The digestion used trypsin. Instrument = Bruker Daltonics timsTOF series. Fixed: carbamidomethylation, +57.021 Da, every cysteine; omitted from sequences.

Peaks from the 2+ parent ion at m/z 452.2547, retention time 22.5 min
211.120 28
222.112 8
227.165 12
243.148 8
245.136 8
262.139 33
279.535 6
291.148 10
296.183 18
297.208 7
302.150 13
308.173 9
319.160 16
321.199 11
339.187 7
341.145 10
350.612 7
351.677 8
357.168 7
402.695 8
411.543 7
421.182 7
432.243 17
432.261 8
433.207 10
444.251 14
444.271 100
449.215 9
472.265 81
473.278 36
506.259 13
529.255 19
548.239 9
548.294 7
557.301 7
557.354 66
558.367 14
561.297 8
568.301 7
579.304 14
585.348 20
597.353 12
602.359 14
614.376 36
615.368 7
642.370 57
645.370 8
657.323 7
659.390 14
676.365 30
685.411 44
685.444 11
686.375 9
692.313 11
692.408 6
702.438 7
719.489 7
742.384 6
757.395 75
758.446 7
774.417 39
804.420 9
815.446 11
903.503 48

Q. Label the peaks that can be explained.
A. 262.139 y2; 319.160 y3; 432.243 y4; 676.365 y6; 472.265 b4; 585.348 b5; 642.370 b6; 757.395 b7; 561.297 y5-H2O; 211.120 b2-NH3; 308.173 b3-NH3; 444.271 a4; 557.354 a5; 614.376 a6; 903.503 precursor; 433.207 int FIGD

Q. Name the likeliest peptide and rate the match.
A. ARPFIGDK, 99%

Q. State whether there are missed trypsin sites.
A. It has none.

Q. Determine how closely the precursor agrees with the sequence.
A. Expected m/z 452.2560; deviation -2.8 ppm.